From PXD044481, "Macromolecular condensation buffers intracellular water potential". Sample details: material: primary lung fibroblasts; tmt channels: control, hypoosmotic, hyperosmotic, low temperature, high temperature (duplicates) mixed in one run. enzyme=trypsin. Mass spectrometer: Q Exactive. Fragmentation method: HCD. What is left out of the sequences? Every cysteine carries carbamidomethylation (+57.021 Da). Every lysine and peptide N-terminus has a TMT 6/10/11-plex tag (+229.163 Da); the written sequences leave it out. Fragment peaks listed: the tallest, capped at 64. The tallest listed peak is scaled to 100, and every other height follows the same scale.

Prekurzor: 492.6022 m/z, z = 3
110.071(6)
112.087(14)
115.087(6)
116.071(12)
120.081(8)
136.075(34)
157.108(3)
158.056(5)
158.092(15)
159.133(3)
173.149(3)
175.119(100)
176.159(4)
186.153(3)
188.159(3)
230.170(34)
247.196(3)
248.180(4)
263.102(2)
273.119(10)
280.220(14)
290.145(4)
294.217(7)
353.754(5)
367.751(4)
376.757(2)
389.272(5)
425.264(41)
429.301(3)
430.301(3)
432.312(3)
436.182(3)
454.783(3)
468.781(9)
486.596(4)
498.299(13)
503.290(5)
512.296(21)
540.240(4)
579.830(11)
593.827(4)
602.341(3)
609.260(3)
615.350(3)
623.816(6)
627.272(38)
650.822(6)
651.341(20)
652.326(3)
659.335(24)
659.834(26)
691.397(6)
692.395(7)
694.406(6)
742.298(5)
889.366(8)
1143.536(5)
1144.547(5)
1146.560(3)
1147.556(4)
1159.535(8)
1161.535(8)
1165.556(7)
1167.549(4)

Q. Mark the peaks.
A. 175.12 y1 +R; 290.15 y2 +D; 540.24 y4 +SY; 627.27 y5 +S; 742.30 y6 +D; 889.37 y7 +F; 294.22 b1++ +K; 367.75 b2++ +F; 425.26 b3++ +D; 468.78 b4++ +S; 512.30 b5++ +S; 593.83 b6++ +Y; 651.34 b7++ +D; 157.11 y1-H2O; 158.09 y1-NH3; 273.12 y2-NH3; 436.18 y3-NH3; 609.26 y5-H2O; 503.29 b5-H2O++; 486.60 precursor-H2O+++; 263.10 int(FD); 112.09 imm R-NH3; 120.08 imm F; 136.08 imm Y; 230.17 whole tag

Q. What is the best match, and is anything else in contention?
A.
* KFDSSYDR (99%)